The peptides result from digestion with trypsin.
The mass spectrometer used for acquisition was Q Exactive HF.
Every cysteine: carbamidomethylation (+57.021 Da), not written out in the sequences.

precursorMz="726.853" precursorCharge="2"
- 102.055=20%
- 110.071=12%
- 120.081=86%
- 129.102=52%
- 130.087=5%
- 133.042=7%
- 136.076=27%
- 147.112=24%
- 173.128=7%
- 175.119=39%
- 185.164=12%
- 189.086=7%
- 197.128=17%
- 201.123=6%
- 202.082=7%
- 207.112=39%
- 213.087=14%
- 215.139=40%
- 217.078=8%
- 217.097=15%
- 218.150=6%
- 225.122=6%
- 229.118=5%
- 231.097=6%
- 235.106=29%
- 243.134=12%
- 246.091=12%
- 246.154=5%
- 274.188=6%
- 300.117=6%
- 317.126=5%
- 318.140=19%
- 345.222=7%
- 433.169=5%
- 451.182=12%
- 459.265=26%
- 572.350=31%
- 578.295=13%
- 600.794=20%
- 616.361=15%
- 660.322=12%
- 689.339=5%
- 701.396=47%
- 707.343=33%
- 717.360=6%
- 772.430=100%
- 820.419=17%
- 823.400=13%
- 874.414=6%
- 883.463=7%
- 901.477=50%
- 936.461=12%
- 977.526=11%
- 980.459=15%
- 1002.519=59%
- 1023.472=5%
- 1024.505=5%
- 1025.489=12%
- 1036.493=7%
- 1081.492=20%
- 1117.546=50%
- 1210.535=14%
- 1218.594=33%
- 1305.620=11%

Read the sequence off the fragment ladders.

Precursor m/z 726.853 at 2+ works out to 1451.691 Da neutral mass.

y series, C-terminal residue first, counted from water plus a proton (19.018):
y1 175.119: +156.101 = R
y2 274.188: +99.069 = V
y3 345.222: +71.034 = A
y4 459.265: +114.043 = N
y5 572.350: +113.085 = L/I
y6 701.396: +129.046 = E
y7 772.430: +71.034 = A
y8 901.477: +129.047 = E
y9 1002.519: +101.042 = T
y10 1117.546: +115.027 = D
y11 1218.594: +101.048 = T
y12 1305.620: +87.026 = S
MH+ exceeds the last y ion by 147.08, corresponding to F

Starting from a proton (1.007), the b series reads from the N-terminus:
b2 235.106: +234.099 = a gap consistent with A + Y, or F + S, or H + P
b4 451.182: +216.076 = a gap consistent with D + T, or E + S

The matched sequence, FSTDTEAELNAVR, has a theoretical mass of 1451.689 Da. Telling L from I takes more than these masses.

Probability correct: 99%
Annotated peaks: 175.12 y1, 274.19 y2, 345.22 y3, 459.27 y4, 572.35 y5, 701.40 y6, 772.43 y7, 901.48 y8, 1002.52 y9, 1117.55 y10, 1218.59 y11, 1305.62 y12, 235.11 b2, 451.18 b4, 883.46 y8-H2O, 600.79 y11-H2O²⁺, 217.10 b2-H2O, 318.14 b3-H2O, 433.17 b4-H2O, 207.11 a2, 189.09 internal ST, 213.09 internal TE-H2O, 215.14 internal EL-CO, 225.12 internal EL-H2O, 231.10 internal TE, 243.13 internal EL, 102.06 imm(E), 120.08 imm(F)